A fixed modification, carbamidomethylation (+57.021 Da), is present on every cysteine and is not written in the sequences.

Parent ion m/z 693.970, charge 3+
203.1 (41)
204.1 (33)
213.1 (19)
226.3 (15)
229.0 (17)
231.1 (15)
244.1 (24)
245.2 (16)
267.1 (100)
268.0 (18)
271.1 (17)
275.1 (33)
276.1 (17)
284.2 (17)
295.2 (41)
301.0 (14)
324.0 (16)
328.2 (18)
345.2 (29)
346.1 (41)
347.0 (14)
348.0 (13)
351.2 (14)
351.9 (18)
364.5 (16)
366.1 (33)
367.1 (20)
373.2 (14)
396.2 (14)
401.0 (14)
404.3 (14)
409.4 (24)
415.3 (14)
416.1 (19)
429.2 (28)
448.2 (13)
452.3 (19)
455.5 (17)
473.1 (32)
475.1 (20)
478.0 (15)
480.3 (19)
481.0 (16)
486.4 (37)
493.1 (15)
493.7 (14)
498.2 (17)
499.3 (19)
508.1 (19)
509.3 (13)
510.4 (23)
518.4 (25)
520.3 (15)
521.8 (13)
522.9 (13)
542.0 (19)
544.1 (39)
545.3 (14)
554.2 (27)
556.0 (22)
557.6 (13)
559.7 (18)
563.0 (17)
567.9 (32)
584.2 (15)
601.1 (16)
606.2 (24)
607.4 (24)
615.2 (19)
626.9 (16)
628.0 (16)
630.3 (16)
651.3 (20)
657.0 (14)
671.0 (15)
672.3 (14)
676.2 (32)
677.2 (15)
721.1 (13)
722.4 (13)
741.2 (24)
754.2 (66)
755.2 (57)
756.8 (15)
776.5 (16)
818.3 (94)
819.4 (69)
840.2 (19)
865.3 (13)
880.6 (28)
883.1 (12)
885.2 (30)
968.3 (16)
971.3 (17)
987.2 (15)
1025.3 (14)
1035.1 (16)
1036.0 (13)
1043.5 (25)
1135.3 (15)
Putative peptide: M[Oxidation]FACEHENVQPDLM[Oxidation]AAGK [0.99]
PTMs: oxidation on M1 and oxidation on M14 | Elemental formula: C86H134N24O30S3 | Calculated mass: 2078.8860 Da | Bond coverage: 9 of 17 | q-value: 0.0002 | Protein's organism: Bacillus subtilis | Residues whose order the peaks leave open: M1-F2, C4-N8, P11-D12, A16-K18
Fragment matches: 267.1 = a2; 275.1 = y3; 295.2 = b2; 328.2 = y4-H2O or b5++; 346.1 = y4; 366.1 = b3; 493.1 = y5; 518.4 = b8++; 567.9 = b9++; 606.2 = y6; 818.3 = y8

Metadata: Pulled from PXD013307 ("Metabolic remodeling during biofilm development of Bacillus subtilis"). In terms of species, the sample is from Bacillus subtilis subsp. subtilis NCIB 3610 = ATCC 6051 = DSM 10. Sample conditions: strain: NCIB 3610; material: pellicle biofilm cells; time: 32 h. The enzyme used for digestion was trypsin. Fragmented using HCD. Fragments were measured at unit resolution, so match them within 0.5 m/z.